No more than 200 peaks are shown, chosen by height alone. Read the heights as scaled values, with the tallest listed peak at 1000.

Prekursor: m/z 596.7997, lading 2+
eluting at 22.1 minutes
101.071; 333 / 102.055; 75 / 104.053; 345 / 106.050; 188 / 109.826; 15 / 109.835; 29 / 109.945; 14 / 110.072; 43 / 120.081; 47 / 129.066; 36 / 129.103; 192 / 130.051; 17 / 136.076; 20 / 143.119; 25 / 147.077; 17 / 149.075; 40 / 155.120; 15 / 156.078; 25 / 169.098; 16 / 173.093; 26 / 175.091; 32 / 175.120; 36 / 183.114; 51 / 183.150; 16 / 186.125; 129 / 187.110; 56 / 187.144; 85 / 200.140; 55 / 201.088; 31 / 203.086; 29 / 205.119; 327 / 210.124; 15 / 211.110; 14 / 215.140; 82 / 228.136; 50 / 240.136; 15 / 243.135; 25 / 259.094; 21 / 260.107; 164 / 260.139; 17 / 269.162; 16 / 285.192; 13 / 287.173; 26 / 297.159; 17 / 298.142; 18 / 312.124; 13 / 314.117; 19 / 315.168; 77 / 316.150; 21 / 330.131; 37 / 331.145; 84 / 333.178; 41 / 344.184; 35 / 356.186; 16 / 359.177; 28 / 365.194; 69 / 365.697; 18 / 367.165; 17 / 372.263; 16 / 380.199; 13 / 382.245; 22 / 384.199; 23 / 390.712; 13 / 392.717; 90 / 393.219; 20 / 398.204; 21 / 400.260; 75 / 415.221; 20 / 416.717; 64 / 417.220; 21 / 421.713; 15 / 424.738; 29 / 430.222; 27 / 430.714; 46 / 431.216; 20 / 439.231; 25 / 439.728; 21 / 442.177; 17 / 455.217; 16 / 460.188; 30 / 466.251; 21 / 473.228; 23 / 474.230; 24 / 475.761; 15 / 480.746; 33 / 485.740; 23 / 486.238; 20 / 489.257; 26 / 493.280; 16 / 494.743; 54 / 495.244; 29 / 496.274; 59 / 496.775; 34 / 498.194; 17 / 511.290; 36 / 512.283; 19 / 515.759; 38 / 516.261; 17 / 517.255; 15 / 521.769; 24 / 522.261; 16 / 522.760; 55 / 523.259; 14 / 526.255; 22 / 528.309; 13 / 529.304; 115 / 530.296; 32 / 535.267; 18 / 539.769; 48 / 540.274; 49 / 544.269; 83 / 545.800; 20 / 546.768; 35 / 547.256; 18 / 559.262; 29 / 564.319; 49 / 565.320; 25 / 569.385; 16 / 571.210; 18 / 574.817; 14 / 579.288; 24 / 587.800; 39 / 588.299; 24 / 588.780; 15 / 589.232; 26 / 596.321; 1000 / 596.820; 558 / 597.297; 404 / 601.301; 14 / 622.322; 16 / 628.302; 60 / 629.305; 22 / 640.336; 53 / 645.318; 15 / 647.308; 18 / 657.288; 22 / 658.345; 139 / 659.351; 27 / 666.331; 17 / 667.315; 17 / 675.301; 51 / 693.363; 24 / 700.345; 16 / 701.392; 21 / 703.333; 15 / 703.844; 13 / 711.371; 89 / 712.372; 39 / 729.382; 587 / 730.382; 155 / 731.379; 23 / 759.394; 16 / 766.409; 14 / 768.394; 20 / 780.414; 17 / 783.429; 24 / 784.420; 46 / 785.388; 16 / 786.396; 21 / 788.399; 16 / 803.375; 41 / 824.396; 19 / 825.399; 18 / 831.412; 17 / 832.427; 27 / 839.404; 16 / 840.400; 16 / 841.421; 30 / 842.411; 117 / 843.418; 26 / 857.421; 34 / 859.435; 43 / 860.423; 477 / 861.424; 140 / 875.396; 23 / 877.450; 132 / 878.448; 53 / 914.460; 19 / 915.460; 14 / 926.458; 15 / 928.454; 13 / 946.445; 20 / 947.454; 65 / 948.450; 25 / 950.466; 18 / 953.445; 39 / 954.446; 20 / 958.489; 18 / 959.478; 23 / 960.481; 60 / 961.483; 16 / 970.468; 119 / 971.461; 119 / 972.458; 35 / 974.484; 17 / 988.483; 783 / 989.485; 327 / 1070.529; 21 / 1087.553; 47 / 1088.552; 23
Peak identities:
* 101.071 = imm Q
* 102.055 = imm E
* 104.053 = imm M
* 106.050 = y_1
* 169.098 = b_2-NH3
* 173.093 = internal EA-CO
* 175.091 = internal AM-CO
* 186.125 = b_2
* 187.110 = y_2-H2O
* 187.144 = internal TL-CO
* 200.140 = internal QV-CO
* 201.088 = internal EA
* 203.086 = internal AM
* 205.119 = y_2
* 215.140 = internal TL
* 228.136 = internal QV
* 243.135 = internal LE
* 259.094 = internal EE
* 260.107 = internal MQ
* 269.162 = b_3-H2O
* 287.173 = b_3
* 315.168 = y_3-H2O
* 316.150 = y_3-NH3
* 330.131 = internal EEA
* 331.145 = internal AMQ
* 333.178 = y_3
* 344.184 = internal TLE
* 356.186 = b_7-H2O++
* 359.177 = internal MQV
* 365.194 = b_7++
* 365.697 = b_7++ iso1
* 372.263 = a_4
* 382.245 = b_4-H2O
* 400.260 = b_4
* 421.713 = b_8-H2O++
* 430.714 = b_8++
* 431.216 = b_8++ iso1
* 460.188 = internal EAMQ
* 473.228 = internal TLEE
* 485.740 = b_9-H2O++
* 486.238 = b_9-H2O++ iso1
* 494.743 = b_9++
* 495.244 = b_9++ iso1
* 511.290 = b_5-H2O
* 529.304 = b_5
* 587.800 = parent-H2O++
* 588.299 = parent-H2O++ iso1
* 640.336 = b_6-H2O
* 658.345 = b_6
* 659.351 = b_6 iso1
* 711.371 = b_7-H2O
* 712.372 = b_7-H2O iso1
* 729.382 = b_7
* 730.382 = b_7 iso1
* 731.379 = b_7 iso2
* 832.427 = a_8
* 842.411 = b_8-H2O
* 843.418 = b_8-H2O iso1
* 860.423 = b_8
* 861.424 = b_8 iso1
* 960.481 = a_9
* 961.483 = a_9 iso1
* 970.468 = b_9-H2O
* 988.483 = b_9
* 989.485 = b_9 iso1
* 1070.529 = b_10-NH3
* 1087.553 = b_10
* 1088.552 = b_10 iso1
Top hit: GKTLEEAMQVS
Certainty: high, 99%
Runners-up: -
Mods: none
Molecular formula: C49H85N13O19S
Calculated mass: 1191.5805 Da
Explained intensity: 53%
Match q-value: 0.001
Order not fixed by the main ion series: G1-K2

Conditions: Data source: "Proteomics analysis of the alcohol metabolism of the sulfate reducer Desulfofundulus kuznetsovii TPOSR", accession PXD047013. Organism of origin: Desulfofundulus sp. TPOSR. Digestion protease: trypsin. The peptide ions were fragmented by HCD; the mass spectrometer was Orbitrap Exploris 480.